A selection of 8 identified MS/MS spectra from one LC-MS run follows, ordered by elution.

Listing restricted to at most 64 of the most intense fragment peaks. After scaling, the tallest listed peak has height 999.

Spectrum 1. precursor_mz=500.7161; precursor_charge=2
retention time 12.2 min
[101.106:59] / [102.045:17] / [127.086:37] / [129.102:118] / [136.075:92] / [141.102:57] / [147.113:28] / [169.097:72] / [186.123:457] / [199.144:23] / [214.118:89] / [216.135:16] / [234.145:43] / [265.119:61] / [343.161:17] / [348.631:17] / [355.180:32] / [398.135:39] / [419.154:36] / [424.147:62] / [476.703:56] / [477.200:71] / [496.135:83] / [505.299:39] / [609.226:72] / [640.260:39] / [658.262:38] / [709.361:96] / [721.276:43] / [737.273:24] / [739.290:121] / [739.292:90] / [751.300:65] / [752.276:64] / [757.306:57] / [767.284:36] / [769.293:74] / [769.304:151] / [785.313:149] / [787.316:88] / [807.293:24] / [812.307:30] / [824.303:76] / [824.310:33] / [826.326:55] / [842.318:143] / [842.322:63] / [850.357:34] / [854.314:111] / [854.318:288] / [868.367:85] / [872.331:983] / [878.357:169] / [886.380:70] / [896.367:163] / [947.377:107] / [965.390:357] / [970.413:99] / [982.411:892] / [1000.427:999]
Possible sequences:
1. NVEDLSASK plus a calcium ion in place of two protons (+37.947 Da), site not determined	highly likely
Protein match: Vitellogenin (EOD39_12989, A0A662YPP2)
Location: 915-923
Peak identities: 1000.427 = parent, 186.123 = a2, 854.318 = b8, 769.304 = y7-H2O, 129.102 = y1-H2O, 739.292 = a7, 214.118 = b2, 787.316 = y7, 868.367 = y8-H2O, 496.135 = b4, 609.226 = b5, 886.380 = y8, 101.106 = imm. K, 826.326 = a8, 234.145 = y2, 505.299 = y5, 640.260 = y6-H2O, 658.262 = y6, 767.284 = b7, 147.113 = y1, 343.161 = b3, 216.135 = y2-H2O

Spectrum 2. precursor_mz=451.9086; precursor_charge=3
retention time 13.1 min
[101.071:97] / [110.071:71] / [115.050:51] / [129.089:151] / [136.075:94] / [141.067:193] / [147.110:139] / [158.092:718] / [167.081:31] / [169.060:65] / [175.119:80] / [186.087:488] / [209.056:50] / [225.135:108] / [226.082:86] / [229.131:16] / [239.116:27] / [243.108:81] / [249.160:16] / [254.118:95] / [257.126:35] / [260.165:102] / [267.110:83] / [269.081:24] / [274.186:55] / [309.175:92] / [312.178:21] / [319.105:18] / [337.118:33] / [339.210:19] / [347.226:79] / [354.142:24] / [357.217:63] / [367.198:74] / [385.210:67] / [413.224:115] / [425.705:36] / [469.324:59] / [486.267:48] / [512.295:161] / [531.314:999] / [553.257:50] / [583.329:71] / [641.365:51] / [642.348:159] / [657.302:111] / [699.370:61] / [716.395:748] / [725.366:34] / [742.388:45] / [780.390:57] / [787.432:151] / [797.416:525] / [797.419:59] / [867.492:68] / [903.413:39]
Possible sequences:
1. YLHENIAVTHR isolated at M+1	almost certain
Matched intensity: 21%
Order not shown by the fragments: Y1-N5
Peak identities: 158.092 = y1-NH3, 512.295 = y4, 413.224 = y3, 657.302 = b5, 136.075 = imm. Y, 175.119 = y1, 583.329 = y5, 110.071 = imm. H, 312.178 = y2, 249.160 = a2

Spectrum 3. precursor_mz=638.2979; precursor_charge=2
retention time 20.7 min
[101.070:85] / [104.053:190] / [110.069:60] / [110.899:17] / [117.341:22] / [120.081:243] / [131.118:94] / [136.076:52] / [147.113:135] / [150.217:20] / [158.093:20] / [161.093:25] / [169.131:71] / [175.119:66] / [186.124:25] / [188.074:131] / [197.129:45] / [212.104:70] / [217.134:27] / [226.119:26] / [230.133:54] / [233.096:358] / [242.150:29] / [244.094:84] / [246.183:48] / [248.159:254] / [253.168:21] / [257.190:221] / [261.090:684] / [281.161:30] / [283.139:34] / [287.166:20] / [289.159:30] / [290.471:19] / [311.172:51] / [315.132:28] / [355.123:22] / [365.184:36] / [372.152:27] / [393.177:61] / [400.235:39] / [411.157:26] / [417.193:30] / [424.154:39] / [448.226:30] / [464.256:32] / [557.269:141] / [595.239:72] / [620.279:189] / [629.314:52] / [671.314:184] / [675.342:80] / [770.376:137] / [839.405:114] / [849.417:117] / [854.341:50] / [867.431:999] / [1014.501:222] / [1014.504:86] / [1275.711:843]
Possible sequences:
1. MEFPVNHGDTK isolated at M+1	almost certain
Matched intensity: 58%
Protein match: Ubiquitin carboxyl-terminal hydrolase (EOD39_4260, A0A444UJ34)
Location: 165-175
Order not shown by the fragments: M1-E2, H7-D9
Peak identities: 867.431 = y8, 261.090 = b2, 233.096 = a2, 248.159 = y2, 120.081 = imm. F, 1014.501 = y9, 104.053 = imm. M, 620.279 = internal PVNHGD, 671.314 = y6, 557.269 = y5, 770.376 = y7, 147.113 = y1, 849.417 = y8-H2O, 110.069 = imm. H, 311.172 = internal PVN, 197.129 = internal PV, 424.154 = internal NHGD

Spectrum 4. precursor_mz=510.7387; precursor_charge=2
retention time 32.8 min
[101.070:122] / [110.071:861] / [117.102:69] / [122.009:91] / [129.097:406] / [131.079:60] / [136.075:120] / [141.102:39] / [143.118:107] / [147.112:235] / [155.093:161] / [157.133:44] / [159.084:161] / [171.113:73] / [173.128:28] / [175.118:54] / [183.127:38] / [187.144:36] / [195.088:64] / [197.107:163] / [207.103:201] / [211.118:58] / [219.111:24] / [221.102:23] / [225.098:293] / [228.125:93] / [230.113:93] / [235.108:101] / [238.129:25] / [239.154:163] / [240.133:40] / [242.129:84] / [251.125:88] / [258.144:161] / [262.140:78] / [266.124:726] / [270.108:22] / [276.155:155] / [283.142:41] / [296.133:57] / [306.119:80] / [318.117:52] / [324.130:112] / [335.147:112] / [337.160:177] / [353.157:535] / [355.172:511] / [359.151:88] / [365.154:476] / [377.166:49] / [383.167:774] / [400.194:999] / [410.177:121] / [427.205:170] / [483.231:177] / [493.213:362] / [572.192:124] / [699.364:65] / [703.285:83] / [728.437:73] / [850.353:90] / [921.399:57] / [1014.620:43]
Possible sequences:
1. VAFYYDDK	highly likely
Matched intensity: 8%
Order not shown by the fragments: F3-Y5
Peak identities: 147.112 = y1, 136.075 = imm. Y, 143.118 = a2, 850.353 = y6, 359.151 = y3-H2O, 262.140 = y2, 171.113 = b2, 921.399 = y7, 377.166 = y3

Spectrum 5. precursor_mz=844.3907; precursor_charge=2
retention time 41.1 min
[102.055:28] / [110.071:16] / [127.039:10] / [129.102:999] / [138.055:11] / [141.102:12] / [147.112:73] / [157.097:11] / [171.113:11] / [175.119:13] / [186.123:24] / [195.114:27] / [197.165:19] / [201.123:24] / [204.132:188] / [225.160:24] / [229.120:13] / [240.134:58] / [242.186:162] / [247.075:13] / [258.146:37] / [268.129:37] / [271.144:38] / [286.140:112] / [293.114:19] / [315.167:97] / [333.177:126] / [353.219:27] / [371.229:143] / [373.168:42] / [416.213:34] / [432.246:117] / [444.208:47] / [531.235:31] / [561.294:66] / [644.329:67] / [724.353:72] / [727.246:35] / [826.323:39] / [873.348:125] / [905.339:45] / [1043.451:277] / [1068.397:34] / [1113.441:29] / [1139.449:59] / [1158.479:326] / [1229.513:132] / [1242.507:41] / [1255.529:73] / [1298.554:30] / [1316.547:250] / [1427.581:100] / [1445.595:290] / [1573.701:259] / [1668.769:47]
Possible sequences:
1. IKESAN(deam)GLC(mmts)YEVEGK isolated at M+1	highly likely
Matched intensity: 87%
Order not shown by the fragments: G7-L8
Peak identities: 129.102 = y1-H2O, 1158.479 = y10, 1445.595 = y13, 1043.451 = y9, 1573.701 = y14, 1316.547 = y12, 204.132 = y2, 242.186 = b2, 371.229 = b3, 1229.513 = y11, 333.177 = y3, 873.348 = y7, 432.246 = y4, 286.140 = internal N(deam)GL, 1427.581 = y13-H2O, 315.167 = y3-H2O, 1255.529 = b11, 147.112 = y1, 724.353 = y6, 644.329 = b6, 561.294 = y5, 240.134 = internal KE-H2O, 258.146 = internal KE, 416.213 = internal KESA, 1298.554 = y12-H2O, 102.055 = imm. E, 353.219 = b3-H2O, 225.160 = b2-NH3, 186.123 = y2-H2O, 201.123 = internal EV-CO, 293.114 = internal YE, 229.120 = internal EV, 171.113 = internal GL

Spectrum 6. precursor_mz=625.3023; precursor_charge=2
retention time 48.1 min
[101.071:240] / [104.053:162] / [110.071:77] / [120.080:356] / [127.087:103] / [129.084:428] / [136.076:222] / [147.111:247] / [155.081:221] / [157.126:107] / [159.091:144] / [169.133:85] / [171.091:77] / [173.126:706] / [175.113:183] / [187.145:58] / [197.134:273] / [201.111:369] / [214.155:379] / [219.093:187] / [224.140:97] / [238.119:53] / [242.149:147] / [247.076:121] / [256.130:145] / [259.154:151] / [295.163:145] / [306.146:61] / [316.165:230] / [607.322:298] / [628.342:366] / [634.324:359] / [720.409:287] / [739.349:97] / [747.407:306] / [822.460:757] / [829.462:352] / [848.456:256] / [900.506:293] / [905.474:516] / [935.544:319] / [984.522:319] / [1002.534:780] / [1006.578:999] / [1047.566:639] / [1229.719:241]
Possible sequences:
1. MDPGTIMEQVK isolated at M+1	almost certain
Matched intensity: 27%
Protein match: Mitochondrial import inner membrane translocase subunit (timm13, A0AAD8CE41)
Location: 18-28
Order not shown by the fragments: M1-D2, M7-V10
Peak identities: 1002.534 = y9, 905.474 = y8, 634.324 = y5, 984.522 = y9-H2O, 747.407 = y6, 848.456 = y7, 147.111 = y1, 101.071 = imm. Q, 104.053 = imm. M, 256.130 = internal PGT, 247.076 = b2, 238.119 = internal PGT-H2O

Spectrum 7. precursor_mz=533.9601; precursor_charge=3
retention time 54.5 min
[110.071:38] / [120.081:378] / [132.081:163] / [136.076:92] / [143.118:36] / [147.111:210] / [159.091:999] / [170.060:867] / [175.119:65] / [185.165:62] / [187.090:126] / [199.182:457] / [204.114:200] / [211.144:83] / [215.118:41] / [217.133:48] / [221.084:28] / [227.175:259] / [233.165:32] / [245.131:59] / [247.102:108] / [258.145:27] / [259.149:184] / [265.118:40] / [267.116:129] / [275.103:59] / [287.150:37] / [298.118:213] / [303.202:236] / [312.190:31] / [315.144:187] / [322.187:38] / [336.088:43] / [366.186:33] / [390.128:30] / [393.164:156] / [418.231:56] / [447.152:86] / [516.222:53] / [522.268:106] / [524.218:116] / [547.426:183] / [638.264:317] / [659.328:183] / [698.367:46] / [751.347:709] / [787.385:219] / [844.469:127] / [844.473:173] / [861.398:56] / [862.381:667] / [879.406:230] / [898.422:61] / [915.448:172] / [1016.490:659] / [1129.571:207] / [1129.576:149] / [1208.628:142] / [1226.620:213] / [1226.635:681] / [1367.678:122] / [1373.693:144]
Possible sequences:
1. LLFPLTQQHEAFR	almost certain
Matched intensity: 32%
Order not shown by the fragments: E10-A11
Peak identities: 1226.635 = y10, 1016.490 = y8, 199.182 = a2, 120.081 = imm. F, 227.175 = b2, 787.385 = y6, 659.328 = y5, 915.448 = y7, 1129.576 = y9, 1373.693 = y11, 1208.628 = y10-H2O, 522.268 = y4, 175.119 = y1, 898.422 = y7-NH3, 110.071 = imm. H, 322.187 = y2, 312.190 = internal PLT

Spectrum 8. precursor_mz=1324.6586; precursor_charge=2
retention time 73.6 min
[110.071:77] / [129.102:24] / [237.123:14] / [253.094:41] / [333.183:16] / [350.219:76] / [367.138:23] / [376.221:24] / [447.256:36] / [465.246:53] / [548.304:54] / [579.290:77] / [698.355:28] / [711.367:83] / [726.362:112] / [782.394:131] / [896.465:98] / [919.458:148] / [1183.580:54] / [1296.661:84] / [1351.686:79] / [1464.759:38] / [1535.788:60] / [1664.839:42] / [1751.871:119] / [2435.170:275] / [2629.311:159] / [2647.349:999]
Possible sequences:
1. VIHDNFGISEALMTTVHAYTATQK isolated at M+1	almost certain
Matched intensity: 60%
Protein match: Glyceraldehyde-3-phosphate dehydrogenase (gapdh-2, A0AAD8CQR7)
Location: 163-186
Order not shown by the fragments: V1-I2, G7-I8, M13-V16, T22-K24
Peak identities: 2435.170 = y22, 919.458 = y8, 782.394 = y7, 1751.871 = y16, 726.362 = b6, 896.465 = b8, 1296.661 = b12, 711.367 = y6, 1351.686 = y12, 110.071 = imm. H, 579.290 = b5, 350.219 = b3, 1535.788 = y14, 1183.580 = b11, 548.304 = y5, 465.246 = b4, 1664.839 = y15, 253.094 = internal HD, 1464.759 = y13, 447.256 = y4, 129.102 = y1-H2O, 376.221 = y3, 367.138 = internal HDN

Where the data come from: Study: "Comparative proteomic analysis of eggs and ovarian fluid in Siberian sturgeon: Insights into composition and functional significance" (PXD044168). Taxonomy: Acipenser baerii. The digestion used trypsin. What were the spectra measured on? Orbitrap Exploris 480.